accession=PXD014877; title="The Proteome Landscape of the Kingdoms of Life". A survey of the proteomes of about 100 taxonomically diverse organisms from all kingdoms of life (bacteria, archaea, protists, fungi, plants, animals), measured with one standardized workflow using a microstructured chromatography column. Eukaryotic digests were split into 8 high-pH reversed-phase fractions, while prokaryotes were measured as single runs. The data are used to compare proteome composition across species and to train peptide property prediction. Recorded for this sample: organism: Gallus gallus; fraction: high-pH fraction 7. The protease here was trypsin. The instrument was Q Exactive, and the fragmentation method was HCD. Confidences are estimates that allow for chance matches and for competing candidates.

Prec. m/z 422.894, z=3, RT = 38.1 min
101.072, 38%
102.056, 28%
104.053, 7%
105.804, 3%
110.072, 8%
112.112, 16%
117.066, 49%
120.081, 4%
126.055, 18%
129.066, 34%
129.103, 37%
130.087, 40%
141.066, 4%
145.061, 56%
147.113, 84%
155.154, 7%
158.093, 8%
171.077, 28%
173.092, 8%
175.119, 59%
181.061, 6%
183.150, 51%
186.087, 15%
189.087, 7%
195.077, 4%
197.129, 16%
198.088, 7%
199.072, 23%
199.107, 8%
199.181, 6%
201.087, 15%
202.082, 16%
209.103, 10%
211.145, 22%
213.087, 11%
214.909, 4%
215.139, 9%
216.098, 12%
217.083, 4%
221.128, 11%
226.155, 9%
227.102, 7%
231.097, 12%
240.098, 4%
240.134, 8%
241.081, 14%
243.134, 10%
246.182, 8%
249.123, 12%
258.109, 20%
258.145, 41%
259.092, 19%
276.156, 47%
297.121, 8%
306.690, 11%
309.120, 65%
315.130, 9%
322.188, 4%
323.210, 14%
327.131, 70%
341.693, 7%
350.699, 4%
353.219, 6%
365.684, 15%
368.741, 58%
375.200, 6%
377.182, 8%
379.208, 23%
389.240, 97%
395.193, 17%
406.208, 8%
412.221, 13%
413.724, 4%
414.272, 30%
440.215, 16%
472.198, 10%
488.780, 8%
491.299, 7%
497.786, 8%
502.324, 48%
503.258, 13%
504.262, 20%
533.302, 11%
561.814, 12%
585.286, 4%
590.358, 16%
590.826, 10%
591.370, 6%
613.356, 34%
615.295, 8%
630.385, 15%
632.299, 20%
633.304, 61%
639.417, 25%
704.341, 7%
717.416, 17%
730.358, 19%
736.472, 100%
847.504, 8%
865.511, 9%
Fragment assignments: y1 (147.113), y2 (246.182), y4 (414.272), y6 (639.417), y7 (736.472), y7²⁺ (368.741), y8 (865.511), y9²⁺ (497.786), y10²⁺ (533.302), y11²⁺ (561.814), b2 (145.061), b3 (202.082), y1-H2O (129.103), y1-NH3 (130.087), y8-H2O (847.504), y9-H2O²⁺ (488.780), a2 (117.066), int(GGA) (186.087), int(GAE-H2O) (240.098), int(GAE) (258.109), int(GGAE) (315.130), int(PPK) (323.210), int(PPKPA) (491.299), immonium E (102.056)
Call: SGGAEEPPKPAVK
Estimated probability: 99%
Molecular formula: C55H91N15O19
Theoretical neutral mass: 1265.6616 Da
Matched intensity: 33%
Backbone bonds with an ion: 9 of 12
Precursor neutral mass: 1265.660 Da
Order not fixed by the main ion series: S1-G2, P8-K9, P10-A11